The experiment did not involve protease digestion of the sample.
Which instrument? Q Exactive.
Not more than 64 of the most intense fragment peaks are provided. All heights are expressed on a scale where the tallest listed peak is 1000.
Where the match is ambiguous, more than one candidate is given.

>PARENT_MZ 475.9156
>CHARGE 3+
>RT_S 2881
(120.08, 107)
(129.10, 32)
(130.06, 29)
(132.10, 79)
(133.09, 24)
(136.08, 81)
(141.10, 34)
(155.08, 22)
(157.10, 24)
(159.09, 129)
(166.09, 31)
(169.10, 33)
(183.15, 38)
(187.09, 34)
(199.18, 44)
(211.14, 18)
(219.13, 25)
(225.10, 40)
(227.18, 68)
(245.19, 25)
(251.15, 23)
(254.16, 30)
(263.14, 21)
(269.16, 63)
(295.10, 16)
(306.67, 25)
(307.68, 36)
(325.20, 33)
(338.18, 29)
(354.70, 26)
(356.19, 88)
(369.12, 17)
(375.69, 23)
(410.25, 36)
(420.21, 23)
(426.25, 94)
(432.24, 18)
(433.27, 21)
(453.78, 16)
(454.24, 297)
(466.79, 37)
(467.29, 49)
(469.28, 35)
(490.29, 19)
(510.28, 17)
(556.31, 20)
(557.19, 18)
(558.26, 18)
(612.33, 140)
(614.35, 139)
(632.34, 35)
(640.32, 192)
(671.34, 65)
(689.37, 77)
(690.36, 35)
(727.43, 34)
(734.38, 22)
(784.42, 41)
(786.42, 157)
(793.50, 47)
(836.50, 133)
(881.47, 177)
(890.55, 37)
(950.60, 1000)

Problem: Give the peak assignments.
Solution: 454.24 [b4] | 640.32 [b5] | 786.42 [y7] | 612.33 [a5] | 159.09 [imm W] | 426.25 [a4] | 356.19 [y3] | 136.08 [imm Y] | 132.10 [y1] | 689.37 [y6] | 671.34 [y6-H2O] | 269.16 [y2] | 632.34 [y5] | 469.28 [y4] | 325.20 [b3] | 254.16 [b2] | 338.18 [y3-H2O] | 251.15 [y2-H2O]

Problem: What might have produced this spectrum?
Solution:
1) RPAEWPGYLSHL (very strong)

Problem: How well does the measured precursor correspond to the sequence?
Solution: The calculated m/z comes out at 475.9140, for an error of +3.4 ppm.

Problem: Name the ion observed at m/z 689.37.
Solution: What appears at m/z 689.37 is y6, namely the last 6 residues (GYLSHL), charge 1+.

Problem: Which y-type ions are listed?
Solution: y1, y2, y3, y4, y5, y6 and y7.

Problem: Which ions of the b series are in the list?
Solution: b2, b3, b4 and b5.